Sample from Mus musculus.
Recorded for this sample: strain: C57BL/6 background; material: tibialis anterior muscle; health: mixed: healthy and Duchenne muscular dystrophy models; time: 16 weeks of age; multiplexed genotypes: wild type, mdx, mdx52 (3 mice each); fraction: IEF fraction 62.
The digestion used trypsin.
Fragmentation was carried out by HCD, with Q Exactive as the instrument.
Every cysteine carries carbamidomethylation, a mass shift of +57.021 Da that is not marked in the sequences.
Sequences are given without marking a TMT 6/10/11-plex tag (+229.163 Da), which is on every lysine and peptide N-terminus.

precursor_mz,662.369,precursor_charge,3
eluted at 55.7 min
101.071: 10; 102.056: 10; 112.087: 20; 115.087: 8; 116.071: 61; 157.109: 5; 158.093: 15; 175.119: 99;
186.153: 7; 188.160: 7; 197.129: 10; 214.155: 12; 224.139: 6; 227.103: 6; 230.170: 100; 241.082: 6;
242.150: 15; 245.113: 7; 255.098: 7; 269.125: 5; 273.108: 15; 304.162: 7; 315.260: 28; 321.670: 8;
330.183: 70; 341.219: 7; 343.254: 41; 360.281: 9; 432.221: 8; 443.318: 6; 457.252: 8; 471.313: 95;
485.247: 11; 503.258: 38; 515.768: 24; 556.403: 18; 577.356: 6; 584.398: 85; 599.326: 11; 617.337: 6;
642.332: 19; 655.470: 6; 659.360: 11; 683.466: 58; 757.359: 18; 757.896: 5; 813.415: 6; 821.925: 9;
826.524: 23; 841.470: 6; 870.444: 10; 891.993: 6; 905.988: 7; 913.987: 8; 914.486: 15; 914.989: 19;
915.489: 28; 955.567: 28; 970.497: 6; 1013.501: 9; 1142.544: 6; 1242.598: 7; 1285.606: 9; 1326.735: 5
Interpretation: IQLVE(me)EE(me)LDRAQER [very likely, 90%]
Backbone bonds with an ion: 11 of 13
Observed mass: 1984.085 Da
Residues the ladder does not order: E7-D9
Identified fragments: 101.071 Q immonium; 102.056 E immonium; 112.087 R-NH3 immonium; 157.109 y1-H2O; 158.093 y1-NH3; 175.119 y1; 214.155 internal QL-CO; 230.170 tag ion; 242.150 internal QL; 245.113 internal E(me)E-CO; 255.098 internal E(me)E-H2O; 273.108 internal E(me)E; 304.162 y2; 315.260 a1; 321.670 y5-NH3++; 330.183 y5++; 341.219 internal QLV; 343.254 b1; 432.221 y3; 443.318 a2; 471.313 b2; 485.247 y4-H2O; 503.258 y4; 515.768 y8++; 556.403 a3; 584.398 b3; 642.332 y5-NH3; 655.470 a4; 659.360 y5; 683.466 b4; 757.359 y6-NH3; 757.896 y12++; 813.415 y13-NH3++; 821.925 y13++; 826.524 b5; 841.470 b12++; 870.444 y7-NH3; 905.988 b13++; 955.567 b6; 1013.501 y8-NH3; 1142.544 y9-NH3; 1285.606 y10-NH3; 1326.735 b9